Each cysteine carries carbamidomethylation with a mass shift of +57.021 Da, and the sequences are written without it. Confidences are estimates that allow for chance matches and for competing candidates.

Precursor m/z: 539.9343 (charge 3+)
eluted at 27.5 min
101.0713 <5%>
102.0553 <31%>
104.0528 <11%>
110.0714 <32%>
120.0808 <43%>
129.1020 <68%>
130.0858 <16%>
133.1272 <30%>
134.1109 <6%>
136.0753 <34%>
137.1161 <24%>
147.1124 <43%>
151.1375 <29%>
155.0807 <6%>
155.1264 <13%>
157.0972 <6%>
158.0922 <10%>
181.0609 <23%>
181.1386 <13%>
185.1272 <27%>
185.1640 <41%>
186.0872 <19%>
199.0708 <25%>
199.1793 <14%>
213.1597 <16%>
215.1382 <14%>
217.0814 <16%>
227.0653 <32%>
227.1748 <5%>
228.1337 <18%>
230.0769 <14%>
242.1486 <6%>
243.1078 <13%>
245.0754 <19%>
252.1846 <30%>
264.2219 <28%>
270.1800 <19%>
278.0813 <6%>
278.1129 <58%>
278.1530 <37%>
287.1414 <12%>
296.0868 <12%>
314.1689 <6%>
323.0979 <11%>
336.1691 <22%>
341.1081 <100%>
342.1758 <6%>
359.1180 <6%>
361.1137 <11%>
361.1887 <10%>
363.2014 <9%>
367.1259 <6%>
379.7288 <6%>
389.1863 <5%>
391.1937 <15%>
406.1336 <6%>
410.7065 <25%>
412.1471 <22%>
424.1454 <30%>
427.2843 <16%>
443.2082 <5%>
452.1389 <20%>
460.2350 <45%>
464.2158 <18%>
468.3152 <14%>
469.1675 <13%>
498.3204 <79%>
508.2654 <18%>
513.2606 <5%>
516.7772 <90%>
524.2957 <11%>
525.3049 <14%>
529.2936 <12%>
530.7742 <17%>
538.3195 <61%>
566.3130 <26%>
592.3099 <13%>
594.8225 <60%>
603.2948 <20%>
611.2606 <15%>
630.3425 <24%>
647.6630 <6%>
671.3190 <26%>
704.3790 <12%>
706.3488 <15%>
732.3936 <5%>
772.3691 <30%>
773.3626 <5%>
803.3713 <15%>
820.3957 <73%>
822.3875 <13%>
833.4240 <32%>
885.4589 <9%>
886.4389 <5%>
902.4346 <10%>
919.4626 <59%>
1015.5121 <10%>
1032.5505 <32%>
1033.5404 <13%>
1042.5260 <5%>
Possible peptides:
1) EDNAGVIVNNKGEMK	confident
Explained intensity: 50%
Cleavages seen: 12 of 14
From protein: Large ribosomal subunit protein uL14 (RPL23, P62829)
Residues: 99-113
Precursor neutral mass: 1616.781 Da
Residues whose order the peaks leave open: E1-D2, G12-E13
What each peak is: a1 at 102.0553 | M immonium at 104.0528 | y1-H2O at 129.1020 | y1-NH3 at 130.0858 | y1 at 147.1124 | int GV at 157.0972 | int NA-CO at 158.0922 | int VI-CO at 185.1640 | int NA at 186.0872 | int VI at 213.1597 | a2 at 217.0814 | b2-H2O at 227.0653 | int AGV at 228.1337 | int DN at 230.0769 | int NAG at 243.1078 | b2 at 245.0754 | int GVI at 270.1800 | y2 at 278.1530 | b3-H2O at 341.1081 | int NAGV at 342.1758 | b3 at 359.1180 | y3-H2O at 389.1863 | b4-H2O at 412.1471 | y8++ at 460.2350 | y4 at 464.2158 | b5-H2O at 469.1675 | y9-NH3++ at 508.2654 | y9++ at 516.7772 | y10++ at 566.3130 | y5 at 592.3099 | y11++ at 594.8225 | y12++ at 630.3425 | y6 at 706.3488 | y7-NH3 at 803.3713 | y7 at 820.3957 | y8-NH3 at 902.4346 | y8 at 919.4626 | y9-NH3 at 1015.5121 | y9 at 1032.5505

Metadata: Taxon: Homo sapiens. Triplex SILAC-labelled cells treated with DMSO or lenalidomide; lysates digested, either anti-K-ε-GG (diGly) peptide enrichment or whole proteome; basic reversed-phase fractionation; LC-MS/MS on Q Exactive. Experimental condition: extract: whole proteome; method: triplex SILAC (light/medium/heavy), basic reversed-phase fractionation, Q Exactive; silac mix: light lenalidomide 1 uM, medium lenalidomide 10 uM, heavy DMSO; fraction: 10. Which fragmentation method? HCD.